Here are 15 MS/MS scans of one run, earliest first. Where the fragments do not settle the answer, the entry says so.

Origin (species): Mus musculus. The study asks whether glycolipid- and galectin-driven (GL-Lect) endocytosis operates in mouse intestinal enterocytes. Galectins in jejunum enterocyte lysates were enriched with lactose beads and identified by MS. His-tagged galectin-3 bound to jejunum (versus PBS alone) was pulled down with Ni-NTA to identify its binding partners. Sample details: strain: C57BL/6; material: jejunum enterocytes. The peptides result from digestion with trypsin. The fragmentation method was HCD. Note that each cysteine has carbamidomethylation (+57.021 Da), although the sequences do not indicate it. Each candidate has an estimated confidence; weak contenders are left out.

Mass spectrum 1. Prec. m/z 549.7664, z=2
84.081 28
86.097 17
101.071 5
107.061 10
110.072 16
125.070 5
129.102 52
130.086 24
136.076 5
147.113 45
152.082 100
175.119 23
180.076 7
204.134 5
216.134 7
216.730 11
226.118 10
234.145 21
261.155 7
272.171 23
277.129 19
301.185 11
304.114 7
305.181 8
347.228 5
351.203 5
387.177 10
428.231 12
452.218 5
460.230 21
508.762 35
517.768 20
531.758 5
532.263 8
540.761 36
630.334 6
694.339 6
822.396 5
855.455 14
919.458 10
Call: [+42.0106]-HPQELM[+15.9949]ASK - 90%
Peak identities:
mz,ion
84.081,immonium K-NH3
86.097,immonium L/I
101.071,immonium Q
110.072,immonium H
129.102,y1-H2O
130.086,y1-NH3
147.113,y1
152.082,a1
180.076,b1
216.134,y2-H2O
226.118,internal PQ
234.145,y2
277.129,b2
305.181,y3
387.177,b3-H2O
428.231,y8-CH4SO++
452.218,y4
460.230,y8++
517.768,parent-CH4SO++
540.761,parent-H2O++
694.339,y6
822.396,y7
855.455,y8-CH4SO
919.458,y8

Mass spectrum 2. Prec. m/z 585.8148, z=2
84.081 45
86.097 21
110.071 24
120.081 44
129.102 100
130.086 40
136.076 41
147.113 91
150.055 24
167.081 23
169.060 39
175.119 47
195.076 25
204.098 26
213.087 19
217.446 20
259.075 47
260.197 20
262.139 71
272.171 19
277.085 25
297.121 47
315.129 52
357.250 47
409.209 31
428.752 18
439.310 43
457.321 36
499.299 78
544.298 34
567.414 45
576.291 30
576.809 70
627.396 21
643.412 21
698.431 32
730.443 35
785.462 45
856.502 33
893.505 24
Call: [+42.0106]-SGQASAKPNLR - 85% / something else - 15%
Peak identities:
mz,ion
84.081,immonium K-NH3
86.097,immonium L/I
169.060,b2-H2O
175.119,y1
297.121,b3-H2O
315.129,b3
428.752,y8++
499.299,y4
576.809,parent-H2O++
627.396,y5
698.431,y6
785.462,y7
856.502,y8

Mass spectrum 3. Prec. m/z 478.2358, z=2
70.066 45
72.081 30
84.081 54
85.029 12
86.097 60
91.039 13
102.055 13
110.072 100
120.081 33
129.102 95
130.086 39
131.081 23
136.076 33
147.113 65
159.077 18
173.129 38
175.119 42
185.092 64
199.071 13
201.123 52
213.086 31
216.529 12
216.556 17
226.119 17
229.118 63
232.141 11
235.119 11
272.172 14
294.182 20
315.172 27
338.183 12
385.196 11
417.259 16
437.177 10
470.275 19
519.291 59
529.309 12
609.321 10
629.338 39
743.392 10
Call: [+26.0157]-DASHPQFK - 70% / something else - 30%
Peak identities:
mz,ion
70.066,immonium P
84.081,immonium K-NH3
110.072,immonium H
120.081,immonium F
129.102,y1-H2O
130.086,y1-NH3
147.113,y1
185.092,a2
213.086,b2
294.182,y2
437.177,b4
519.291,y4
743.392,y6

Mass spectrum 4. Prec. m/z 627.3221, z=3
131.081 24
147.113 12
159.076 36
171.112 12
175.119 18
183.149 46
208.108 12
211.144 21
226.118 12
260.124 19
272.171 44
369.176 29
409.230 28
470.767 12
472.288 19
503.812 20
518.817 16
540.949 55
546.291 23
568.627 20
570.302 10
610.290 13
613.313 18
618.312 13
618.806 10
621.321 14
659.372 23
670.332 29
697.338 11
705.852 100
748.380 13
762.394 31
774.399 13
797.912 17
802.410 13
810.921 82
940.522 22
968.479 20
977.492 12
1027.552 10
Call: [+42.0106]-DKVENPQSPENKPLRS - 35% / something else - 65%
Peak identities:
mz,ion
470.767,y8++
472.288,y4
610.290,b5-H2O
621.321,parent-H2O+++
748.380,y13++
797.912,y14++
940.522,y8
1027.552,y9

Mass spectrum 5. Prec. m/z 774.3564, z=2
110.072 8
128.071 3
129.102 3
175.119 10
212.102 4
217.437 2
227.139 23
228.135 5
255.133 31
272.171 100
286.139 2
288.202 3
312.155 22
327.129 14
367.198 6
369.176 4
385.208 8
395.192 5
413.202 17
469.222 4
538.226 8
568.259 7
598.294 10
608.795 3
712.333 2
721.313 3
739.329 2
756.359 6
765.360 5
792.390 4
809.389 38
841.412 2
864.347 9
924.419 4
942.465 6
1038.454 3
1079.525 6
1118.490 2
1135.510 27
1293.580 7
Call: [+26.0157]-VEGTPNDPNPNDPR - 85% / something else - 15%
Peak identities:
mz,ion
175.119,y1
212.102,internal PN
227.139,a2
255.133,b2
272.171,y2
312.155,b3
327.129,internal PND
385.208,a4
395.192,b4-H2O
413.202,b4
538.226,internal PNDPN
568.259,y10++
598.294,y5
712.333,y6
721.313,b7-H2O
739.329,b7
809.389,y7
924.419,y8
1038.454,y9
1118.490,y10-NH3
1135.510,y10
1293.580,y12

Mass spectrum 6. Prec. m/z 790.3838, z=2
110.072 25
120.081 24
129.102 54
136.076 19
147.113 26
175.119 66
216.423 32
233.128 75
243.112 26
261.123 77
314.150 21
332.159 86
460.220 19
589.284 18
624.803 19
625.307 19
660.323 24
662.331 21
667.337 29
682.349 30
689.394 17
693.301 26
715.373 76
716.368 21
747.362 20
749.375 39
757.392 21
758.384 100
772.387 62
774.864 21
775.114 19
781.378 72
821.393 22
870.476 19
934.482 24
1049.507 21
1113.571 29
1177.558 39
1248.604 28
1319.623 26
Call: [+42.0106]-AFAAGADIKEM[+15.9949]QNR - 80% / something else - 20%
Peak identities:
mz,ion
120.081,immonium F
175.119,y1
233.128,a2
243.112,b2-H2O
261.123,b2
314.150,b3-H2O
332.159,b3
460.220,b5
589.284,y10++
624.803,y11++
625.307,y11++ isotope
660.323,y12++
693.301,y5
757.392,y6-CH4SO
758.384,parent-CH4SO++
781.378,parent-H2O++
821.393,y6
870.476,y7-CH4SO
934.482,y7
1049.507,y8
1113.571,y10-CH4SO
1177.558,y10
1248.604,y11
1319.623,y12

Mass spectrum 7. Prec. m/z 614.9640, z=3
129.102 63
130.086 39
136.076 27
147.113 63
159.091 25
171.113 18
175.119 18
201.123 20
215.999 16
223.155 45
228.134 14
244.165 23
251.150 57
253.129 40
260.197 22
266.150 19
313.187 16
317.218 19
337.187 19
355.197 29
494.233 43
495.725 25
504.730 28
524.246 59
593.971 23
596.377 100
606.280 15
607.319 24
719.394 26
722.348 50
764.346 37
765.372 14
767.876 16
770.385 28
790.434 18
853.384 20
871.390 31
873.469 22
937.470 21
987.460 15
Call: EGGHIVYDHLPTPSSPH - 90%
Peak identities:
mz,ion
136.076,immonium Y
253.129,y2
494.233,b5
495.725,b9-H2O++
504.730,b9++
524.246,y5
722.348,y7
853.384,b8-H2O
871.390,b8

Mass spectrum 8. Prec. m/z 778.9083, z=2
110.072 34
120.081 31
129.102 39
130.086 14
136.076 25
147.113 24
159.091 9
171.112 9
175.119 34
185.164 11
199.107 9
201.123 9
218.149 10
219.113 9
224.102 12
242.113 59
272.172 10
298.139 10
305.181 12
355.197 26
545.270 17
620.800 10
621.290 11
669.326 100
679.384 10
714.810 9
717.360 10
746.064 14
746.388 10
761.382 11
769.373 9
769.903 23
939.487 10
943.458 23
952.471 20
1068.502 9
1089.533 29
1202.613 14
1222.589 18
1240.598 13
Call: [+42.0106]-AQIIHDSFNLASAK - 90%
Peak identities:
mz,ion
110.072,immonium H
120.081,immonium F
129.102,y1-H2O
130.086,y1-NH3
147.113,y1
201.123,y2-NH3
218.149,y2
224.102,b2-H2O
242.113,b2
305.181,y3
355.197,b3
545.270,y10++
769.903,parent-H2O++
952.471,y9
1068.502,b9
1089.533,y10
1202.613,y11

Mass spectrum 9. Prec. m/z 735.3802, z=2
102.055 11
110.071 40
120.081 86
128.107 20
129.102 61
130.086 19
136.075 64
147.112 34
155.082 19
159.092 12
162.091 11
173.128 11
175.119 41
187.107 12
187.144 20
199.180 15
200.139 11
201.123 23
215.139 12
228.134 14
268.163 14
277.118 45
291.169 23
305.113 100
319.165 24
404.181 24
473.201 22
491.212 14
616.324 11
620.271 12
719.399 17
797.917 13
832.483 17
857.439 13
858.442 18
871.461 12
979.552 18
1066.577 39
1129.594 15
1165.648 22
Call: [+26.0157]-YDVSFITDEVKK - 85% / something else - 15%
Peak identities:
mz,ion
102.055,immonium E
120.081,immonium F
129.102,y1-H2O
130.086,y1-NH3
136.075,immonium Y
147.112,y1
162.091,a1
187.107,internal VS
187.144,internal IT-CO
215.139,internal IT
277.118,a2
305.113,b2
404.181,b3
473.201,b4-H2O
491.212,b4
620.271,b5-H2O
719.399,y6
832.483,y7
979.552,y8
1066.577,y9
1165.648,y10

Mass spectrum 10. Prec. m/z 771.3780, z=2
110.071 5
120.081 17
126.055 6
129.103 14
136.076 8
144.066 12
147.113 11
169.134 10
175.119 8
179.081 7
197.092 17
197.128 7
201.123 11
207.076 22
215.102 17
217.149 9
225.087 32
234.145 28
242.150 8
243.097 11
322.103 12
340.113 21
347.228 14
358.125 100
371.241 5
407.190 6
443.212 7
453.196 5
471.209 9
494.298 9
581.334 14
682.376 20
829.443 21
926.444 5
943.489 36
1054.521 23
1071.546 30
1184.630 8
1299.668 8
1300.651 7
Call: [+42.0106]-EADIQNFTSFISK - 55% / something else - 45%
Peak identities:
mz,ion
120.081,immonium F
129.103,y1-H2O
144.066,a1
147.113,y1
201.123,internal IS
215.102,a2
225.087,b2-H2O
234.145,y2
242.150,internal IQ
243.097,b2
340.113,b3-H2O
347.228,y3
358.125,b3
443.212,a4
453.196,b4-H2O
471.209,b4
494.298,y4
581.334,y5
682.376,y6
829.443,y7
943.489,y8
1054.521,y9-NH3
1071.546,y9
1184.630,y10
1299.668,y11

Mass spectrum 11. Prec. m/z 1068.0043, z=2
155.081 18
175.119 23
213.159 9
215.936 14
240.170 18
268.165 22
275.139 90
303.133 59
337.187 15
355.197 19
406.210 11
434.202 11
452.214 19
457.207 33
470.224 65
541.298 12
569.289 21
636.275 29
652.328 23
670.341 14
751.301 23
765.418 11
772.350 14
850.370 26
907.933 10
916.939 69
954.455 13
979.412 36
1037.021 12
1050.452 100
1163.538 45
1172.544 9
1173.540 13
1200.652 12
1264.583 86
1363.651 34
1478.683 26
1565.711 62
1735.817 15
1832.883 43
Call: [+26.0157]-EFPGLSDVTIAEVDCTAER - 90%
Peak identities:
mz,ion
155.081,internal PG
175.119,y1
268.165,internal PGL
275.139,a2
303.133,b2
355.197,internal PGLS
457.207,b4
470.224,internal PGLSD
569.289,internal PGLSDV
636.275,y5
751.301,y6
772.350,b7
850.370,y7
907.933,y17-H2O++
916.939,y17++
954.455,b9-H2O
979.412,y8
1050.452,y9
1163.538,y10
1264.583,y11
1363.651,y12
1478.683,y13
1565.711,y14
1735.817,y16
1832.883,y17

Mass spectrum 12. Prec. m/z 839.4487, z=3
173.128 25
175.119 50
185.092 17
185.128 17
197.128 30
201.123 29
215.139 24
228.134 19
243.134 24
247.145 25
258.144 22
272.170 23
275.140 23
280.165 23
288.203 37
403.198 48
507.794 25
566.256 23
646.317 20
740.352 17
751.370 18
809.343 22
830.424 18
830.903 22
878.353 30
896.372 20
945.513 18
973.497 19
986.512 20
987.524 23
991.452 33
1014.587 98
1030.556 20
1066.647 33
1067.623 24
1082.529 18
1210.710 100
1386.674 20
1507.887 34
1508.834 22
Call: [+26.0157]-TFQYQDSLPSLPVPALEESLKK - 40% / something else - 60%
Peak identities:
mz,ion
173.128,internal SL-CO
185.092,internal PS
185.128,internal AL
197.128,internal PV
201.123,internal SL
215.139,internal LE-CO
243.134,internal LE
247.145,a2
275.140,b2
403.198,b3
507.794,y9++
566.256,b4
809.343,b6
878.353,b7-H2O
896.372,b7
991.452,b8-H2O
1014.587,y9
1210.710,y11
1386.674,b12-NH3
1507.887,y14

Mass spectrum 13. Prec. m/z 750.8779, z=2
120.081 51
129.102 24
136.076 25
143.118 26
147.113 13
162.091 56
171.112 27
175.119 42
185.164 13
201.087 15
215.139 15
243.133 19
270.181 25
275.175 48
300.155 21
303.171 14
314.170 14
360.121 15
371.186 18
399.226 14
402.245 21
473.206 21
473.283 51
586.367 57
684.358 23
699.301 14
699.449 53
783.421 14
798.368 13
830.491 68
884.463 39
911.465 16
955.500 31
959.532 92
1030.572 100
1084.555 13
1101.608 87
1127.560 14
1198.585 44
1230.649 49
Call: [+42.0106]-FINEAGLNYYVR - 35% / something else - 65%
Peak identities:
mz,ion
120.081,immonium F
136.076,immonium Y
162.091,a1
175.119,y1
275.175,a2
303.171,b2
884.463,y7
955.500,y8
1198.585,y10

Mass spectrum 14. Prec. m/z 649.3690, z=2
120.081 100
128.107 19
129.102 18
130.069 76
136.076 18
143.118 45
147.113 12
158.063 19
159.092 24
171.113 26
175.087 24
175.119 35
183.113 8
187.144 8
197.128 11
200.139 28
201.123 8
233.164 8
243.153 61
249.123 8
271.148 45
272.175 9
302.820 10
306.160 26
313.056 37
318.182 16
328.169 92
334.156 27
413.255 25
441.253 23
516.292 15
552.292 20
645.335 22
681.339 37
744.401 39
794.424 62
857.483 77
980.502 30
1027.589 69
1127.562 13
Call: [+26.0157]-MLGILVENQVR - 85% / something else - 15%
Peak identities:
mz,ion
130.069,a1
143.118,internal LG-CO
158.063,b1
171.113,internal LG
175.119,y1
243.153,a2
271.148,b2
328.169,b3
413.255,a4
441.253,b4
516.292,y4
645.335,y5
744.401,y6
857.483,y7
1027.589,y9

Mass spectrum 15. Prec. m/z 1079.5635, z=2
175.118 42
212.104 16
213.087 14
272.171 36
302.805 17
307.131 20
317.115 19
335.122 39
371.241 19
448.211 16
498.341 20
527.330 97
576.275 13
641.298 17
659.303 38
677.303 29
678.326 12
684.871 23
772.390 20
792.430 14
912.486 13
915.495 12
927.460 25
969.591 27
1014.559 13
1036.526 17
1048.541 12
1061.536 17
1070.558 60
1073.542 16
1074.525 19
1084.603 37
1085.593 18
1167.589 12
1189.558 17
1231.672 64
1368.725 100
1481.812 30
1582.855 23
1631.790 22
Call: [+42.0106]-EYLQTLHFDTLLDGVVPR - 85% / something else - 15%
Peak identities:
mz,ion
175.118,y1
272.171,y2
307.131,a2
317.115,b2-H2O
335.122,b2
371.241,y3
448.211,b3
527.330,y5
576.275,b4
659.303,b5-H2O
677.303,b5
684.871,y12++
772.390,b6-H2O
912.486,y16++
927.460,b7
969.591,y9
1070.558,parent-H2O++
1074.525,b8
1084.603,y10
1189.558,b9
1231.672,y11
1368.725,y12
1481.812,y13
1582.855,y14
1631.790,b13